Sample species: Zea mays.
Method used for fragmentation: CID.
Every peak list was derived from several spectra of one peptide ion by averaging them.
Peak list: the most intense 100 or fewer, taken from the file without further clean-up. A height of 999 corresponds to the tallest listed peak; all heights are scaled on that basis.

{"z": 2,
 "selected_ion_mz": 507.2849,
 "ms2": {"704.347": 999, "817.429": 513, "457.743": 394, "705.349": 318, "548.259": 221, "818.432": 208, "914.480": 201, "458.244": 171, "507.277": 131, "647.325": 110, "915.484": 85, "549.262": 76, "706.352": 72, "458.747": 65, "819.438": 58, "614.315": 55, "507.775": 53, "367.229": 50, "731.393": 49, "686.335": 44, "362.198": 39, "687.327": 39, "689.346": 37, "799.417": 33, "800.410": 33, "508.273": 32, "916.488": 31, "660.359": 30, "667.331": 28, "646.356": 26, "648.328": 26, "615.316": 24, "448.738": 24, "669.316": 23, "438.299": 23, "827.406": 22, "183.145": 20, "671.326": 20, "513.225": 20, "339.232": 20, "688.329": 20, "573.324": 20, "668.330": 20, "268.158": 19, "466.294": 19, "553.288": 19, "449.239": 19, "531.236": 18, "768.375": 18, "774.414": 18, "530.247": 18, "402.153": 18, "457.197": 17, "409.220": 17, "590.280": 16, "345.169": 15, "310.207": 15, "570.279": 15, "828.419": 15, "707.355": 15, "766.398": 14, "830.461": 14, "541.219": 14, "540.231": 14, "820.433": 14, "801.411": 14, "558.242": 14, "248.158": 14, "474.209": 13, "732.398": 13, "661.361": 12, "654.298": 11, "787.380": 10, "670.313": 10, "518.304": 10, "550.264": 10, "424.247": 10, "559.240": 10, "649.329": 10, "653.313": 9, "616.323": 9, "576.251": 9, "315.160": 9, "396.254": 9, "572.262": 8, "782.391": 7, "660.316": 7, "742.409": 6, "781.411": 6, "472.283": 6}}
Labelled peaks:
248.158  y2
362.198  y3
548.259  y5
647.325  y6
704.347  y7
817.429  y8
409.220  y8^2+
914.480  y9
457.743  y9^2+
310.207  b3
367.229  b4
466.294  b5
766.398  b8
345.169  y3-NH3
474.209  y4-NH3
530.247  y5-H2O
531.236  y5-NH3
315.160  y6-H2O^2+
686.335  y7-H2O
687.327  y7-NH3
799.417  y8-H2O
800.410  y8-NH3
448.738  y9-H2O^2+
339.232  a4
438.299  a5
507.277  precursor^2+
268.158  internal-PIG
402.153  internal-GENT
424.247  internal-PIGVG
553.288  internal-PIGVGE
449.239  y9-H2O^2+ M+1
458.244  y9^2+ M+1
458.747  y9^2+ M+2
507.775  precursor^2+ M+1
508.273  precursor^2+ M+2
549.262  y5 M+1
550.264  y5 M+2
648.328  y6 M+1
649.329  y6 M+2
688.329  y7-NH3 M+1
705.349  y7 M+1
706.352  y7 M+2
707.355  y7 M+3
801.411  y8-NH3 M+1
818.432  y8 M+1
819.438  y8 M+2
820.433  y8 M+3
915.484  y9 M+1
916.488  y9 M+2
Top hit: VPIGVGENTK
Confidence: near certain
Modifications: none; Explained intensity: 86%; Source protein: Glucose-1-phosphate adenylyltransferase large subunit 2, chloroplastic/amyloplastic (AGP2, P55234); Protein positions: 456-465